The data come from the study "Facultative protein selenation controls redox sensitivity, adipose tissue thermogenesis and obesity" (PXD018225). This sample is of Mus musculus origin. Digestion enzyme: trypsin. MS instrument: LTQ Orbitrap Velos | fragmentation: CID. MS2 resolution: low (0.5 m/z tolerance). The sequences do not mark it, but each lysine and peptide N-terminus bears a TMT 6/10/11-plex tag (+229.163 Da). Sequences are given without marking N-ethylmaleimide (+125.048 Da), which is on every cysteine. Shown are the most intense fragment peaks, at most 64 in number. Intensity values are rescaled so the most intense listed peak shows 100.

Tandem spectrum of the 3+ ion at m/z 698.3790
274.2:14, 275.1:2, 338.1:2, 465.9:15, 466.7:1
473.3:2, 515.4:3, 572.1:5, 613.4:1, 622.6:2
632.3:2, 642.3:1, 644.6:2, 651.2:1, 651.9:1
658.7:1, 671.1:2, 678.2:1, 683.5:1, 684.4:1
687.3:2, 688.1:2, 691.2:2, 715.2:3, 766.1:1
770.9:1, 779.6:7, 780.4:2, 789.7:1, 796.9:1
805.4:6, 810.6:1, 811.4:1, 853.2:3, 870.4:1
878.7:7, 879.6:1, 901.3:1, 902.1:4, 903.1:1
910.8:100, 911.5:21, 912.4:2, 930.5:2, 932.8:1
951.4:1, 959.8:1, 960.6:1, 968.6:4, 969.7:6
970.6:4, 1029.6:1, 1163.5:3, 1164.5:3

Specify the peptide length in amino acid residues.
The peptide is 13 residues long.

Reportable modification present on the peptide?
No, none to report.

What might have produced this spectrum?
CKDVLTGQEFDVR (99%)

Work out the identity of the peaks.
910.8 -> b(11)²⁺; 465.9 -> b(3)²⁺; 274.2 -> y(2); 779.6 -> b(9)²⁺; 572.1 -> b(5)²⁺; 853.2 -> b(10)²⁺; 515.4 -> b(4)²⁺; 1163.5 -> y(10); 715.2 -> b(8)²⁺; 622.6 -> b(6)²⁺